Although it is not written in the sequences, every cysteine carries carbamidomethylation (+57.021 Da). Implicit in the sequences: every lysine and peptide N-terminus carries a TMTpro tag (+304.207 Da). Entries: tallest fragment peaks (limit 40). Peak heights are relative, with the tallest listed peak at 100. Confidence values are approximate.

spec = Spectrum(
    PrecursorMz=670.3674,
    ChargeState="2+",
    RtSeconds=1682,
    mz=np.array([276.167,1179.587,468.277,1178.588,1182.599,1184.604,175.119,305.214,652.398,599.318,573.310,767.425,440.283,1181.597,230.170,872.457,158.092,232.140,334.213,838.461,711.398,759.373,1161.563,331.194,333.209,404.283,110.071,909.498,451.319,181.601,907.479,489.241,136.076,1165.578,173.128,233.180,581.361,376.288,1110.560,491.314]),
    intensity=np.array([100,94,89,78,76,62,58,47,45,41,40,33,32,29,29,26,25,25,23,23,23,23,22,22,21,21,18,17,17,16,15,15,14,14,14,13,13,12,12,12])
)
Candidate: YLGEAAAQGR (almost certain, 99%)
PTMs: only the fixed ones
Elemental formula: C52[13C]7H95N15[15N]2O18
Intensity explained: 36%
Bond coverage: 7 of 9
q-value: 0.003
Observed mass: 1338.720 Da
Specificity: one end was not made by the enzyme
Peak labels:
m/z 136.076: Y immonium
m/z 158.092: y1-NH3
m/z 175.119: y1
m/z 232.140: y2
m/z 305.214: intact tag
m/z 440.283: a1
m/z 468.277: b1
m/z 573.310: y6
m/z 581.361: b2
m/z 759.373: y8
m/z 767.425: b4
m/z 838.461: b5
m/z 872.457: y9
m/z 909.498: b6

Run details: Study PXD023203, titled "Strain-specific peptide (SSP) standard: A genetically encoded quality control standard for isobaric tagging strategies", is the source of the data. The sample derives from Mus musculus. Recorded for this sample: material: liver; mixed channels: liver from 8 mouse strains (129S1/SvImJ, A/J, C57BL/6J, CAST/EiJ, NOD/ShiLtJ, NZO/HlLtJ, PWK/PhJ, WSB/EiJ). Protease: trypsin. MS instrument: Orbitrap Eclipse | fragmentation: HCD.